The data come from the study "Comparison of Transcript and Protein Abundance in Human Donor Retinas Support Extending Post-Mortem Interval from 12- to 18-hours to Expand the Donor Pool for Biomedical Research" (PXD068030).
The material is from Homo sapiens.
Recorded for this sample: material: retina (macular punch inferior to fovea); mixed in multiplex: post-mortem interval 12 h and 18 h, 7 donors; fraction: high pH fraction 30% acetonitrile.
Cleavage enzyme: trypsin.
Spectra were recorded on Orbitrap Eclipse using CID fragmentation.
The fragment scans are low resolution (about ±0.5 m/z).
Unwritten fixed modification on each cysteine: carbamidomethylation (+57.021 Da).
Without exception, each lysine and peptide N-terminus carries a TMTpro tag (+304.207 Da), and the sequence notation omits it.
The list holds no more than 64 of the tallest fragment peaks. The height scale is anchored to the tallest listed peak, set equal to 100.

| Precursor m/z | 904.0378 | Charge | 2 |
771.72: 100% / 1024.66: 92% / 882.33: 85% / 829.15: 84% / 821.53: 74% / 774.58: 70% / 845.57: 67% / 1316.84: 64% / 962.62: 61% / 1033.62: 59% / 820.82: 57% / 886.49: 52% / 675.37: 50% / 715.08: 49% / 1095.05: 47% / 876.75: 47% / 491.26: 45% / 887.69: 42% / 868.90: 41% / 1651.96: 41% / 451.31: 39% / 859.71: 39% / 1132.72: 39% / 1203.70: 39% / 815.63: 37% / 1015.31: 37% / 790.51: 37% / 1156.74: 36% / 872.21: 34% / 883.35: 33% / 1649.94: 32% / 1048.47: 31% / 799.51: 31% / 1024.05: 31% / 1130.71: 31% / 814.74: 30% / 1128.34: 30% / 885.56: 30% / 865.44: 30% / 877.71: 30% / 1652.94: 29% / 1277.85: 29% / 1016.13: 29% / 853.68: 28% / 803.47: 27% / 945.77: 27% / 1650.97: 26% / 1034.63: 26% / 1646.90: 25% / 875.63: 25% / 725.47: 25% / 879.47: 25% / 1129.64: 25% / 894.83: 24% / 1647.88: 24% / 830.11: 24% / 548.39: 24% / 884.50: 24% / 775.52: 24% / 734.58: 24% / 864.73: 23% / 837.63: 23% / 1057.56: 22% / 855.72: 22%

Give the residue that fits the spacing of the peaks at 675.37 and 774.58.
Measured gap 99.21 versus residue mass 99.07: a match to valine (V).

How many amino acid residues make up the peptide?
The peptide is 14 residues long.

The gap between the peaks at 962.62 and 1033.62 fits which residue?
The gap comes to 71.00. The residue that fits is alanine (A), residue mass 71.04.

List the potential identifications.
ADLAVAPLTITYVR
Match confidence: confident
Alternative assignments: nothing close

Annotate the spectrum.
b2 491.26, b4 675.37, b5 774.58, b5 isotope 775.52, b6 845.57, y7 865.44, precursor-18^2 894.83, y8 962.62, y9 1033.62, y9 isotope 1034.63, y10 1132.72, b9 1156.74, y11 1203.70, y12 1316.84